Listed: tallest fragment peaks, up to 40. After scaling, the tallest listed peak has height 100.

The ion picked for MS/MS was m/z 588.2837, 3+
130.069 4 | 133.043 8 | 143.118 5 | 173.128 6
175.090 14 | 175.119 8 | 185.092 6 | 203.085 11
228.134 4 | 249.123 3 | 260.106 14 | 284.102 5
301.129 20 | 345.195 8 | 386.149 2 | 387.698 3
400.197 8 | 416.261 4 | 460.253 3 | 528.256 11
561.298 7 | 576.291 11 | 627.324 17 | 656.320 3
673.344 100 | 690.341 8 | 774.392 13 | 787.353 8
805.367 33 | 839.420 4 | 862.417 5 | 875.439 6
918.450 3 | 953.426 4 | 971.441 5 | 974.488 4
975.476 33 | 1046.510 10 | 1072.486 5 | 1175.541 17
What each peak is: y1+ = 175.119; y3+ = 416.261; y4+ = 576.291; y5+ = 673.344; y6+ = 774.392; y6++ = 387.698; y7+ = 875.439; b2+ = 301.129; b3+ = 400.197; b4+ = 528.256; b5+ = 627.324; b6+ = 787.353; y5-NH3+ = 656.320; b8-H2O+ = 971.441; b9-H2O+ = 1072.486; VQ internal = 228.134; VC(+57.02) internal = 260.106; PC(+57.02)Q internal = 386.149; imm(C(cam)) = 133.043
Best candidate: YHVQVC(+57.02)TTTPC(+57.02)QLR
Match probability: 99%
Mods: carbamidomethylation on C6 and carbamidomethylation on C11
Chemical formula: C74H119N23O23S2
Calculated monoisotopic mass: 1761.8291 Da
Share of listed intensity explained: 56%
Backbone bonds with an ion: 11 of 13
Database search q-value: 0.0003
Protein: NADH dehydrogenase [ubiquinone] flavoprotein 2, mitochondrial (NEMVEDRAFT_v1g90754, A7RRK0)
Location: 107-120
Organism: Nematostella vectensis
Observed mass: 1761.829 Da
Stretches of unproven order: Y1-H2, Q12-L13

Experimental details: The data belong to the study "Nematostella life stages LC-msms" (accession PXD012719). Species of origin: Nematostella vectensis. Protein digestion was performed with trypsin. Data acquired on Q Exactive. The software merged each recognised isotope cluster into one peak at charge 1.